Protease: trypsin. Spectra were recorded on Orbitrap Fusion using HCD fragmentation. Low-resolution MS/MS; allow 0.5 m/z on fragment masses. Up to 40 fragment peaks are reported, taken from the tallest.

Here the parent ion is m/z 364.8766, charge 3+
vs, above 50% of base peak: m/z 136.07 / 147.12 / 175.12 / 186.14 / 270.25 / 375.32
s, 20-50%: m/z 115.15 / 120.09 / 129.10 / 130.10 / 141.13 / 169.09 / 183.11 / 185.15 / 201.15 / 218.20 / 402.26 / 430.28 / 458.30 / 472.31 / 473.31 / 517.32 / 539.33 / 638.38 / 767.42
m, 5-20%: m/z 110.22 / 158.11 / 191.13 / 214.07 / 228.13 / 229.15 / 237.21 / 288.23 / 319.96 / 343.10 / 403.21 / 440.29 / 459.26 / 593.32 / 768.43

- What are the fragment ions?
  175.12 is y1; 288.23 is y2; 375.32 is y3; 472.31 is y4; 270.25 is b2; 186.14 is b3^2; 458.30 is b4; 158.11 is y1-17; 440.29 is b4-18; 129.10 is a1; 136.07 is immonium Y

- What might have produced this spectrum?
  RLTSYPSIR (high, 99%)

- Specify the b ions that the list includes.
  b2, b3 and b4.